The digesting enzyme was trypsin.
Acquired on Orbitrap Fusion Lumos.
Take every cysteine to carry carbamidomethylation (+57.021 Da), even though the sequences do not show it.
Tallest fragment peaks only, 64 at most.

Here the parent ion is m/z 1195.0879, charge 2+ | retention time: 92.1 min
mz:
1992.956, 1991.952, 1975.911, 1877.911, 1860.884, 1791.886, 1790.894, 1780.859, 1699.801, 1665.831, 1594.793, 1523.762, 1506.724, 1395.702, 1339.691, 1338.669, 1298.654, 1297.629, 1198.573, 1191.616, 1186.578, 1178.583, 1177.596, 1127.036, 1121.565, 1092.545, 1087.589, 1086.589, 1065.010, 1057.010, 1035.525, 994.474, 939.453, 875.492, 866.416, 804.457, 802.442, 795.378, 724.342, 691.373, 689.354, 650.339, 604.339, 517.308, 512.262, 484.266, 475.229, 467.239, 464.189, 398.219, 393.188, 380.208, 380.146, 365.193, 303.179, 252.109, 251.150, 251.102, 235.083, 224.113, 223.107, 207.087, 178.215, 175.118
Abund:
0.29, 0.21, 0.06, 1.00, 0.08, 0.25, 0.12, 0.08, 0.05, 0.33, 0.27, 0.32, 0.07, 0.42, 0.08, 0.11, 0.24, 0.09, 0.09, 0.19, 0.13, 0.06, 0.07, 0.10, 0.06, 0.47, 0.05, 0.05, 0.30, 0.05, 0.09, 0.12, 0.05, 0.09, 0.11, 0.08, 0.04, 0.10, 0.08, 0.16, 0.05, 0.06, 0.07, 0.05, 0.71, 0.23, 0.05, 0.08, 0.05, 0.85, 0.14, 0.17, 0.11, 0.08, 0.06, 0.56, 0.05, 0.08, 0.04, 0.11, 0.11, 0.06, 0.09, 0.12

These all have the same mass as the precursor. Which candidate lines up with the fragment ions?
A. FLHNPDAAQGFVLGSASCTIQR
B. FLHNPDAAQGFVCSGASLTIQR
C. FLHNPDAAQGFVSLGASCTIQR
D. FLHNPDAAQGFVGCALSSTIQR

Choice D, FLHNPDAAQGFVGCALSSTIQR.

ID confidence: 99%
Peaks accounted for: y1 175.118; int HN-CO 224.113; int LH 251.150; int HN 252.109; y2 303.179; int LHN 365.193; b3-H2O 380.208; b3 398.219; int HNPD 464.189; a4 484.266; b4 512.262; y4 517.308; y5 604.339; y13-H2O++ 689.354; y6 691.373; b6 724.342; b7 795.378; y7 804.457; b8 866.416; y8 875.492; y18++ 939.453; b9 994.474; y9 1035.525; y20++ 1065.010; y10 1092.545; y21++ 1121.565; p-NH3++ 1186.578; y11 1191.616; b11 1198.573; b12 1297.629; y12 1338.669; y13 1395.702; y14-NH3 1506.724; y14 1523.762; y15 1594.793; y16 1665.831; y17 1780.859; y18-NH3 1860.884; y18 1877.911; y19 1991.952; y19 13C 1992.956